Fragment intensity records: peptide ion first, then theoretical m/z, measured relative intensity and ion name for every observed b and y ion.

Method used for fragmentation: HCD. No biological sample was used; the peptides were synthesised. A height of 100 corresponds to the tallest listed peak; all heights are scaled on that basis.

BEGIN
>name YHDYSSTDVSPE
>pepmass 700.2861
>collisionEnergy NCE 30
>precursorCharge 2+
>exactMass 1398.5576
148.060 : 2 "y1"
245.113 : 100 "y2"
301.130 : 5 "b2"
332.145 : 15 "y3"
416.156 : 5 "b3"
485.183 : 1 "b8²⁺"
579.220 : 4 "b4"
666.252 : 4 "b5"
753.284 : 1 "b6"
854.332 : 2 "b7"
969.358 : 13 "b8"
1068.427 : 10 "b9"
1155.459 : 16 "b10"
END

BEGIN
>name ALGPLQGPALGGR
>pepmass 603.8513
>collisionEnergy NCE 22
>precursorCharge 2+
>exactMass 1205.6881
185.128 : 4 "b2"
232.140 : 1 "y2"
242.150 : 3 "b3"
289.162 : 9 "y3"
339.203 : 3 "b4"
378.212 : 1 "y8²⁺"
402.246 : 2 "y4"
452.287 : 7 "b5"
483.280 : 39 "y10²⁺"
511.791 : 100 "y11²⁺"
568.333 : 7 "y12²⁺"
570.336 : 13 "y6"
580.345 : 22 "b6"
627.357 : 52 "y7"
637.367 : 5 "b7"
755.416 : 16 "y8"
805.457 : 1 "b9"
868.500 : 3 "y9"
918.541 : 5 "b10"
965.553 : 4 "y10"
1022.574 : 9 "y11"
END

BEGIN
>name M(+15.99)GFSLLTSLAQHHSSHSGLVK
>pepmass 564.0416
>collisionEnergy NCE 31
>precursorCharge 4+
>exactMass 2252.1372
147.113 : 32 "y1"
205.064 : 23 "b2"
246.181 : 13 "y2"
352.133 : 27 "b3"
439.165 : 7 "b4"
476.254 : 8 "y9²⁺"
496.595 : 6 "y14³⁺"
503.319 : 17 "y5"
530.278 : 18 "y15³⁺"
544.783 : 26 "y10²⁺"
552.249 : 19 "b5"
608.813 : 17 "y11²⁺"
644.331 : 82 "y12²⁺"
665.333 : 8 "b6"
700.873 : 54 "y13²⁺"
727.410 : 6 "y7"
744.389 : 95 "y14²⁺"
794.913 : 100 "y15²⁺"
814.442 : 27 "y8"
851.455 : 23 "y16²⁺"
951.501 : 40 "y9"
1088.560 : 14 "y10"
END

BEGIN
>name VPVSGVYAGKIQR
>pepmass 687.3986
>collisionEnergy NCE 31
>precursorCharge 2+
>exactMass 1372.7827
175.119 : 6 "y1"
197.128 : 36 "b2"
296.197 : 8 "b3"
303.178 : 3 "y2"
383.229 : 6 "b4"
416.262 : 4 "y3"
418.243 : 3 "y7²⁺"
440.250 : 15 "b5"
496.288 : 4 "y9²⁺"
539.319 : 6 "b6"
539.804 : 23 "y10²⁺"
544.357 : 2 "y4"
589.338 : 9 "y11²⁺"
601.378 : 18 "y5"
637.864 : 100 "y12²⁺"
672.415 : 21 "y6"
702.382 : 2 "b7"
773.419 : 1 "b8"
835.478 : 48 "y7"
934.547 : 10 "y8"
991.568 : 26 "y9"
1078.600 : 66 "y10"
1177.669 : 27 "y11"
1274.722 : 6 "y12"
END

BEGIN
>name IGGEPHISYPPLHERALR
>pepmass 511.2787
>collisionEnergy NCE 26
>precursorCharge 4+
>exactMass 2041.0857
171.113 : 6 "b2"
296.148 : 1 "b6²⁺"
530.295 : 2 "y13³⁺"
544.820 : 4 "y9²⁺"
562.646 : 18 "y14³⁺"
591.289 : 3 "b6"
624.667 : 13 "y16³⁺"
626.352 : 2 "y10²⁺"
643.674 : 100 "y17³⁺"
669.867 : 12 "y11²⁺"
726.410 : 6 "y12²⁺"
794.939 : 1 "y13²⁺"
END

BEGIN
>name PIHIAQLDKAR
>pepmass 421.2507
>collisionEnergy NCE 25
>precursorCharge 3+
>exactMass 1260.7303
175.119 : 2 "y1"
211.144 : 11 "b2"
246.156 : 5 "y2"
301.685 : 2 "y5²⁺"
330.695 : 7 "b6²⁺"
348.203 : 9 "b3"
365.714 : 5 "y6²⁺"
374.251 : 9 "y3"
401.233 : 11 "y7²⁺"
457.775 : 18 "y8²⁺"
461.287 : 2 "b4"
489.278 : 14 "y4"
526.304 : 100 "y9²⁺"
532.324 : 5 "b5"
582.846 : 16 "y10²⁺"
602.362 : 11 "y5"
660.383 : 7 "b6"
730.421 : 7 "y6"
801.458 : 16 "y7"
914.542 : 7 "y8"
END

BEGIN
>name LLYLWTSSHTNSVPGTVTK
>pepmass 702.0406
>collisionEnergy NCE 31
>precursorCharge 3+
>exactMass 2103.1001
147.113 : 10 "y1"
227.175 : 68 "b2"
248.160 : 21 "y2"
301.679 : 2 "y6²⁺"
347.229 : 9 "y3"
390.239 : 35 "b3"
505.298 : 2 "y5"
570.804 : 7 "y11²⁺"
602.351 : 100 "y6"
614.320 : 4 "y12²⁺"
657.836 : 10 "y13²⁺"
701.419 : 12 "y7"
708.360 : 26 "y14²⁺"
788.451 : 4 "y8"
801.400 : 55 "y15²⁺"
857.942 : 31 "y16²⁺"
902.494 : 8 "y9"
939.473 : 40 "y17²⁺"
996.015 : 7 "y18²⁺"
1003.542 : 9 "y10"
1140.601 : 6 "y11"
1314.665 : 3 "y13"
END

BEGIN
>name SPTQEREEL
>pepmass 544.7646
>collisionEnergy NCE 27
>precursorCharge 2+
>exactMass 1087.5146
132.102 : 13 "y1"
185.092 : 31 "b2"
286.140 : 9 "b3"
402.198 : 4 "y6²⁺"
414.198 : 8 "b4"
414.696 : 5 "b7²⁺"
452.722 : 21 "y7²⁺"
479.217 : 29 "b8²⁺"
501.249 : 98 "y8²⁺"
546.288 : 16 "y4"
675.331 : 46 "y5"
803.389 : 52 "y6"
828.385 : 9 "b7"
904.437 : 100 "y7"
957.427 : 8 "b8"
1001.490 : 6 "y8"
END

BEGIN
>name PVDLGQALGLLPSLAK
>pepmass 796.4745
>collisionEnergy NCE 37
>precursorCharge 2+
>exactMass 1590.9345
147.113 : 7 "y1"
197.128 : 21 "b2"
218.150 : 13 "y2"
312.155 : 100 "b3"
331.234 : 9 "y3"
418.266 : 7 "y4"
425.239 : 10 "b4"
482.261 : 6 "b5"
515.319 : 97 "y5"
610.320 : 6 "b6"
628.403 : 18 "y6"
681.357 : 6 "b7"
741.487 : 4 "y7"
794.441 : 2 "b8"
798.508 : 19 "y8"
851.462 : 5 "b9"
911.592 : 10 "y9"
964.546 : 4 "b10"
982.630 : 9 "y10"
1077.630 : 1 "b11"
1110.688 : 2 "y11"
1167.710 : 9 "y12"
1280.794 : 2 "y13"
1395.821 : 3 "y14"
END

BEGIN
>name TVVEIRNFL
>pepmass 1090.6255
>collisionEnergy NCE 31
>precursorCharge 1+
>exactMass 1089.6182
201.123 : 15 "b2"
300.192 : 9 "b3"
429.234 : 36 "b4"
542.318 : 9 "b5"
549.314 : 14 "y4"
662.398 : 100 "y5"
698.420 : 30 "b6"
791.441 : 4 "y6"
812.462 : 9 "b7"
959.531 : 11 "b8"
END